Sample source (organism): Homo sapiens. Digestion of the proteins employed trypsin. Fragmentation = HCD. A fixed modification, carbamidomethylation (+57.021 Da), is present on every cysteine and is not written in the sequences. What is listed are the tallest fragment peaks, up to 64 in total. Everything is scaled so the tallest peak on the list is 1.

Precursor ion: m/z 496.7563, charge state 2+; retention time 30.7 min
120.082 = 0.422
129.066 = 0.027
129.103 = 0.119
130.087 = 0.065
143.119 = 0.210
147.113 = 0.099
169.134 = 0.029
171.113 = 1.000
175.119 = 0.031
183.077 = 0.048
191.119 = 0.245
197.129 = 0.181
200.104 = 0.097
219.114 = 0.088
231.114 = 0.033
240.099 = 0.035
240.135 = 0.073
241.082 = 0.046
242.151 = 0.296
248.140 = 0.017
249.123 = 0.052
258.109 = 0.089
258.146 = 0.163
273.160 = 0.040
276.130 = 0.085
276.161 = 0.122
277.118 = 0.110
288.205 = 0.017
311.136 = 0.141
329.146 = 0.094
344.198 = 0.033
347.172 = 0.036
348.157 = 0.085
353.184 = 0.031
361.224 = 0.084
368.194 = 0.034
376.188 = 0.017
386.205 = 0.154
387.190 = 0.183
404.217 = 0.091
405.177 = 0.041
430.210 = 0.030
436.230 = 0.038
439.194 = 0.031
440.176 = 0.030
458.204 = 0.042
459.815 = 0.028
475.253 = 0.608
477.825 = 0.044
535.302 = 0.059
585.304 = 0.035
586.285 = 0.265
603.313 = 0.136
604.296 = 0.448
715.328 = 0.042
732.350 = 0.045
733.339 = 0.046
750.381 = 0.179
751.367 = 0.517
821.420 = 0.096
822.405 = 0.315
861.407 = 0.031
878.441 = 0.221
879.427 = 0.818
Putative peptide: LGAFQ(+0.98)AQEK (prob. 0.99)
Modifications: deamidation on Q5
Protein match: DNA primase small subunit (PRIM1, P49642)
Protein's organism: Homo sapiens
Stretches of unproven order: none
Peak annotations: 147.113 is y1 | 276.161 is y2 | 404.217 is y3 | 475.253 is y4 | 604.296 is y5 | 751.367 is y6 | 376.188 is y6^2+ | 822.405 is y7 | 879.427 is y8 | 171.113 is b2 | 242.151 is b3 | 129.103 is y1-18 | 130.087 is y1-17 | 258.146 is y2-18 | 386.205 is y3-18 | 387.190 is y3-17 | 586.285 is y5-18 | 861.407 is y8-18 | 143.119 is a2 | 129.066 is GA internal | 191.119 is AF-28 internal | 200.104 is AQ internal | 219.114 is AF internal | 240.099 is QE-18 internal | 249.123 is FQ(+0.98)-28 internal | 258.109 is QE internal | 277.118 is FQ(+0.98) internal | 329.146 is Q(+0.98)AQ internal | 348.157 is AFQ(+0.98) internal | 405.177 is GAFQ(+0.98) internal | 120.082 is imm F